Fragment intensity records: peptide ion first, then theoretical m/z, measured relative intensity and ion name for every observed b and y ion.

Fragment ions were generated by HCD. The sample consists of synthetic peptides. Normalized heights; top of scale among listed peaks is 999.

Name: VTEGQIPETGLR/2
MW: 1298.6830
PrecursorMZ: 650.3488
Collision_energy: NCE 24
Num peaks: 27
175.119 12 y1
201.123 91 b2
288.203 3 y2
330.166 17 b3
336.687 11 y6^2
345.224 18 y3
387.187 22 b4
393.229 3 y7^2
446.272 27 y4
457.259 3 y8^2
485.769 5 y9^2
515.246 106 b5
550.291 55 y10^2
575.315 12 y5
600.815 58 y11^2
628.330 203 b6
672.367 999 y6
725.383 3 b7
785.452 178 y7
854.425 4 b8
913.510 46 y8
955.473 4 b9
970.532 143 y9
1012.495 2 b10
1099.574 106 y10
1125.579 3 b11
1200.622 11 y11

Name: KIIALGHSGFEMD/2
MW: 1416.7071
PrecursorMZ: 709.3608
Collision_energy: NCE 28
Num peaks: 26
134.045 75 y1
242.186 200 b2
265.085 272 y2
355.270 193 b3
394.128 41 y3
410.756 13 b8^2
426.307 112 b4
439.266 36 b9^2
512.801 115 b10^2
539.392 187 b5
541.196 13 y4
577.322 999 b11^2
596.413 30 b6
642.842 394 b12^2
685.250 57 y6
733.472 123 b7
820.504 54 b8
822.309 72 y7
877.525 42 b9
879.330 310 y8
992.414 160 y9
1024.594 100 b10
1063.451 318 y10
1153.636 233 b11
1176.535 463 y11
1289.620 128 y12

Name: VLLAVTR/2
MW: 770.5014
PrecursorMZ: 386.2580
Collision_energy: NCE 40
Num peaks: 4
175.119 319 y1
213.160 116 b2
276.167 414 y2
375.235 999 y3

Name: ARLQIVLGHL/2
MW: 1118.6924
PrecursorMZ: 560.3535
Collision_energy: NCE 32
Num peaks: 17
132.102 60 y1
228.146 14 b2
269.161 278 y2
326.182 190 y3
341.224 38 b6^2
341.230 38 b3
439.266 103 y4
469.288 25 b4
494.806 213 b9^2
538.335 48 y5
582.372 91 b5
651.419 30 y6
681.441 213 b6
794.525 256 b7
851.546 999 b8
892.561 21 y8
988.605 16 b9